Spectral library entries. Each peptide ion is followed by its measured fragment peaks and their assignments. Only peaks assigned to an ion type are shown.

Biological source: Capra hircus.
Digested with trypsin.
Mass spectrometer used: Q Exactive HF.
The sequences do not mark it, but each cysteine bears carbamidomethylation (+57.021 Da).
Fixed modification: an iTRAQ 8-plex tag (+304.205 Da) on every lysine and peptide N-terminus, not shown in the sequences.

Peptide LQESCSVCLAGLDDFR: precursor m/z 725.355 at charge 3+
102.055 10 imm(E)
133.043 45 imm(C(cam))
158.093 7 y1-NH3
175.119 22 y1
246.127 25 internal CL-CO
274.120 8 internal CL
305.162 12 y2-NH3
322.188 100 y2
345.159 6 internal CLA
418.293 58 b1
437.215 19 y3
546.351 37 b2
552.242 8 y4
665.328 6 y5
675.394 36 b3
722.347 46 y6
744.415 13 b4-H2O
762.427 18 b4
793.385 48 y7
906.470 17 y8
922.460 13 b5
991.479 28 b6-H2O
1009.491 21 b6
1066.500 26 y9
1090.561 9 b7-H2O
1108.564 9 b7
Reliability: 0.99

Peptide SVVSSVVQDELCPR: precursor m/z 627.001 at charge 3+
101.071 18 imm(Q)
102.055 13 imm(E)
133.043 16 imm(C(cam))
175.119 19 y1
244.093 12 internal QD
255.146 34 y2-NH3
272.172 35 y2
305.210 14 intact tag
392.241 32 b1
415.178 15 y3-NH3
432.203 19 y3
450.205 16 y7-H2O^2
473.302 14 b2-H2O
491.311 100 b2
545.292 27 y4
590.374 33 b3
659.401 20 b4-H2O
674.324 36 y5
677.404 11 b4
746.432 55 b5-H2O
764.445 33 b5
789.352 48 y6
845.504 17 b6-H2O
863.510 13 b6
899.401 12 y7-H2O
900.396 22 y7-NH3
917.416 42 y7
1016.481 30 y8
Reliability: 0.99

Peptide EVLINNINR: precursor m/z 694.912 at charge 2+
112.087 15 imm(R-NH3)
158.093 17 y1-NH3
175.119 100 y1
272.136 15 y2-NH3
305.210 11 intact tag
406.255 13 a1
434.252 72 b1
533.322 35 b2
613.306 17 y5-NH3
630.330 20 y5
646.407 37 b3
743.420 20 y6
759.490 12 b4
856.494 26 y7
873.539 14 b5
955.581 36 y8
987.567 12 b6
Reliability: 0.99

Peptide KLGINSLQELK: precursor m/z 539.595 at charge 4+
101.071 14 imm(Q)
102.055 11 imm(E)
305.208 23 intact tag
369.257 44 b1^2
425.799 19 b2^2
451.314 100 y1
454.309 64 b3^2
510.850 20 b4^2
564.398 41 y2
567.873 41 b5^2
602.384 28 b6-H2O^2
611.386 29 b6^2
Reliability: 0.99

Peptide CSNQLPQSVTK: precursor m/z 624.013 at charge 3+
101.071 26 imm(Q)
133.043 9 imm(C(cam))
198.123 13 internal PQ-CO
202.082 10 internal SN
226.119 42 internal PQ
305.208 19 intact tag
437.242 8 a1
451.313 35 y1
465.238 49 b1
552.268 10 b2
552.362 51 y2
651.430 11 y3
666.314 43 b3
738.461 31 y4
766.378 29 a4
794.371 100 b4
907.453 29 b5
963.571 18 y6
Reliability: 0.99